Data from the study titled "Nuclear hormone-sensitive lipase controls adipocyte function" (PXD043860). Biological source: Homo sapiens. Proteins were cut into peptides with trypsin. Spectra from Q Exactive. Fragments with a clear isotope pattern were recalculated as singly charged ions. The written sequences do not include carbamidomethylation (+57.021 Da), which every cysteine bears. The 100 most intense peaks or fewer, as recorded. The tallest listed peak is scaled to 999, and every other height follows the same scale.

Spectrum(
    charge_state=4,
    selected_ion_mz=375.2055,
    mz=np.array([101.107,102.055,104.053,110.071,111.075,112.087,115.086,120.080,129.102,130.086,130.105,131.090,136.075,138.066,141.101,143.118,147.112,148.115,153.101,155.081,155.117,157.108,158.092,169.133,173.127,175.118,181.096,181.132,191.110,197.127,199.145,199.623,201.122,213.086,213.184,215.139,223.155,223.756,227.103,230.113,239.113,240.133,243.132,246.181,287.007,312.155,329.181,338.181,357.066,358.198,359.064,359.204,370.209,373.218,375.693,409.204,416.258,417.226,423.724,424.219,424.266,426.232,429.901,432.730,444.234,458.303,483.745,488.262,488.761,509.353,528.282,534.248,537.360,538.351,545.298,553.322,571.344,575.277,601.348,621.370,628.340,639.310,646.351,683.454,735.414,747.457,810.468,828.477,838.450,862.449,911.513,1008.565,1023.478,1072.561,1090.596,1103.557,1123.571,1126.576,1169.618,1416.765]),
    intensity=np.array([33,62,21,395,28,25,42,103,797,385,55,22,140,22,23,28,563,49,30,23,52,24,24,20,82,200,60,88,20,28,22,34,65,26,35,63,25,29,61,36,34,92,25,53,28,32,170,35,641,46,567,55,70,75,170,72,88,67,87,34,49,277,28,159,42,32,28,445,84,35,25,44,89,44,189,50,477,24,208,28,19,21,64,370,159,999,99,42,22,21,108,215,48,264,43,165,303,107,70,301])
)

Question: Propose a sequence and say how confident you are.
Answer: KEAPPM[Oxidation]EKPEVVK, 0.99

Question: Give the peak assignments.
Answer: 101.11 a1 | 102.06 E immonium | 104.05 M immonium | 129.10 y1-H2O | 130.09 y1-NH3 | 130.11 y1-H2O iso1 | 131.09 y1-NH3 iso1 | 147.11 y1 | 148.12 y1 iso1 | 173.13 y3²⁺ | 240.13 b2-H2O | 246.18 y2 | 312.16 b3-NH3 | 329.18 b3 | 358.20 y9³⁺ | 359.20 precursor-CH4SO⁴⁺ | 409.20 b4-NH3 | 426.23 b4 | 488.26 y8²⁺ | 488.76 y8²⁺ iso1 | 528.28 y9-NH3²⁺ | 553.32 y5-H2O | 571.34 y5 | 810.47 y7-H2O | 828.48 y7 | 911.51 y8-CH4SO | 1008.57 y9-CH4SO | 1072.56 y9 | 1169.62 y10

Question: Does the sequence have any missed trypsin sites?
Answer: The enzyme failed to cut after K1, giving a count of 1.